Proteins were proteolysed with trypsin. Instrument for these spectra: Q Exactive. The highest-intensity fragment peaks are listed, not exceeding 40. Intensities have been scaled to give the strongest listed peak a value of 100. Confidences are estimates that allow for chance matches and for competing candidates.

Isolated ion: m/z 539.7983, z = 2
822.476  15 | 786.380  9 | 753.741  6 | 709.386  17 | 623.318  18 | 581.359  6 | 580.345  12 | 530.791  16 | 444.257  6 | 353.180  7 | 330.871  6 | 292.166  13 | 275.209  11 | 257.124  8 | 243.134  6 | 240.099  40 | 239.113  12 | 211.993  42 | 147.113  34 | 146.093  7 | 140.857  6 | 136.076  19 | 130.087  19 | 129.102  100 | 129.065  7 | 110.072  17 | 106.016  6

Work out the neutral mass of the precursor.
It comes to 1077.582 Da, via (m/z − 1.00728) × 2.

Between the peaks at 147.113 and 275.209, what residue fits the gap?
gap=128.096; residue=lysine (K); residue mass=128.095

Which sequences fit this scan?
- QQLEAAYKK, 0.99

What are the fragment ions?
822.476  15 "y7" | 786.380  9 "b7-H2O" | 753.741  6 "unassigned" | 709.386  17 "y6" | 623.318  18 "b6-H2O" | 581.359  6 "unassigned" | 580.345  12 "y5" | 530.791  16 "p-H2O^2+" | 444.257  6 "unassigned" | 353.180  7 "b3-NH3" | 330.871  6 "unassigned" | 292.166  13 "internal YK" | 275.209  11 "y2" | 257.124  8 "b2" | 243.134  6 "internal LE" | 240.099  40 "b2-NH3" | 239.113  12 "b2-H2O" | 211.993  42 "unassigned" | 147.113  34 "y1" | 146.093  7 "unassigned" | 140.857  6 "unassigned" | 136.076  19 "Y immonium" | 130.087  19 "y1-NH3" | 129.102  100 "y1-H2O" | 129.065  7 "unassigned" | 110.072  17 "unassigned" | 106.016  6 "unassigned"

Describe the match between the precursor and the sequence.
m/z calculated: 539.7982. Resulting error: +0.2 ppm.